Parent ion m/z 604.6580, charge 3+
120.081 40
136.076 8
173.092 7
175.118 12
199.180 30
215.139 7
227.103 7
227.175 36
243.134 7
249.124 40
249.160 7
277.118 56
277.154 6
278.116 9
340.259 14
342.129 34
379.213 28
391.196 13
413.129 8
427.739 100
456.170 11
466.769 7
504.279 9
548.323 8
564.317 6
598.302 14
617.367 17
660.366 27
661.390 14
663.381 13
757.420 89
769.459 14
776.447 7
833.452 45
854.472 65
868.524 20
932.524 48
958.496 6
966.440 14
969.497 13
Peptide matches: {"LLIYNPEDPPGSEVLR": "99%"}
Formula: C82H130N20O26 | Theoretical neutral mass: 1810.9465 Da | Error: +3.1 ppm | Backbone bonds with an ion: 8 of 15 | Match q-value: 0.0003 | Protein match: Serum paraoxonase/lactonase 3 (Pon3, Q68FP2) | Protein positions: 290-305 | Precursor neutral mass: 1810.952 Da | Stretches of unproven order: Y4-N5, P6-E7, G11-L15
Ions assigned:
- y_8++, 427.74
- y_7, 757.42
- y_8, 854.47
- b_2, 227.18
- PED internal, 342.13
- a_2, 199.18
- y_7++, 379.21
- y_6, 660.37
- b_5, 617.37
- y_11++, 598.30
- b_3, 340.26
- IYN internal, 391.20
- y_9, 969.50
- y_1, 175.12
- NPED internal, 456.17
- LIYN internal, 504.28
- Y immonium, 136.08
- IY-CO internal, 249.16
- PE internal, 227.10
- b_8, 958.50
- IY internal, 277.15

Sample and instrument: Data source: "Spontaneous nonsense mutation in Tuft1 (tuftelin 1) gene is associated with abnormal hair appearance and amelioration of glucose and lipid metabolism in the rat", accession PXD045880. The biological material was derived from Rattus norvegicus. The sample: strain: BXH6 recombinant inbred; material: liver; genotype: Tuft1 nonsense mutant. Digestion enzyme: trypsin. Recorded with HCD fragmentation (instrument: Orbitrap Exploris 480).